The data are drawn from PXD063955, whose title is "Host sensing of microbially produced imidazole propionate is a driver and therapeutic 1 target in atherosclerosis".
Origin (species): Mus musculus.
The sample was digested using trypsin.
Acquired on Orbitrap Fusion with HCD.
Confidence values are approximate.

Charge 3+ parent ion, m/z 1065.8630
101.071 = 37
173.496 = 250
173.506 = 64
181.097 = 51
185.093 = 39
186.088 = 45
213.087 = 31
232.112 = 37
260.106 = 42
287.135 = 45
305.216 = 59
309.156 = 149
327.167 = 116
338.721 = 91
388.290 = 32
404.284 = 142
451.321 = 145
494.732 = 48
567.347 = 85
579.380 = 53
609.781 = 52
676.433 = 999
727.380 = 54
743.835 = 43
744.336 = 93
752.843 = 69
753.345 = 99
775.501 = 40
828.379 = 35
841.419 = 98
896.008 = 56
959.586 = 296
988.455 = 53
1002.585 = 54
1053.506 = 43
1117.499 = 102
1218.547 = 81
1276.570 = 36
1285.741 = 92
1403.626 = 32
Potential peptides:
1. [+304.2071]-VYC[+57.0215]NM[+15.9949]ETGQTC[+57.0215]VFPTQPSVPQK[+304.2071] (prob. 99%)
Calculated mass: 3194.5696 Da; Precursor mass error: -0.8 ppm; Cleavages seen: 14 of 21; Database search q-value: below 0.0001; Order taken from the database: G8-Q9, T10-F13, P14-Q16, P17-S18
Fragment matches:
mz,ion
101.071,imm(Q)
185.093,internal PS
186.088,internal GQ
232.112,internal C[+57.0215]V-28
260.106,internal C[+57.0215]V
287.135,internal TGQ
305.216,tag ion
309.156,internal PTQ-18
327.167,internal PTQ
338.721,y3^2
404.284,b1
451.321,y1
567.347,b2
579.380,y2
676.433,y3
727.380,b3
775.501,y4
841.419,b4
959.586,y6
988.455,b5
1053.506,b6-64
1117.499,b6
1218.547,b7
1285.741,y9
1403.626,b9